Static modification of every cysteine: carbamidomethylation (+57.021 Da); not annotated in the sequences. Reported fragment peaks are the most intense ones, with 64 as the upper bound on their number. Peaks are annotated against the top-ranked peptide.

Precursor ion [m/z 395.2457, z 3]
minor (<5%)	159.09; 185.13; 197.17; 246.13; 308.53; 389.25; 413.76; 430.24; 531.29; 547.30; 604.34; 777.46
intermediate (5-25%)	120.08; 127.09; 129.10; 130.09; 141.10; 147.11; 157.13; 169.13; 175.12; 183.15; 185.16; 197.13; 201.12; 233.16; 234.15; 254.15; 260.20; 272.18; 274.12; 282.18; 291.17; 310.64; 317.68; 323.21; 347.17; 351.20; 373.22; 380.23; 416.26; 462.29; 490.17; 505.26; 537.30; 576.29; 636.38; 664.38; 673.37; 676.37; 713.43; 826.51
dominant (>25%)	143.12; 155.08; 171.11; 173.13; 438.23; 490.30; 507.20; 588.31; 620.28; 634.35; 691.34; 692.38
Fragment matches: y1 147.11, y2 260.20, y6 713.43, y7 826.51, y7²⁺ 413.76, y8²⁺ 462.29, y8³⁺ 308.53, y1-H2O 129.10, y1-NH3 130.09, a2 233.16, immonium F 120.08
Assignment: FIPLARPEIK
Confidence: fairly high
Other contenders: none
Theoretical neutral mass: 1182.7125 Da
Error: +2.4 ppm
Explained intensity: 13%
Precursor neutral mass: 1182.715 Da

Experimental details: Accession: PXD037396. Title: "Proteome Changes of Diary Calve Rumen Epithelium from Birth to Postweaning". The sample material stems from Bos taurus. The study follows how the rumen epithelium of dairy calves changes in protein make-up from birth to after weaning. Male Holstein calves were sampled at day 0, 30, 60 and 90 of age, five per age. Their rumen epithelium was profiled by label-free shotgun proteomics. Sample conditions: strain: Holstein; material: rumen epithelium. Proteolysis: trypsin. Measured on Q Exactive HF (HCD).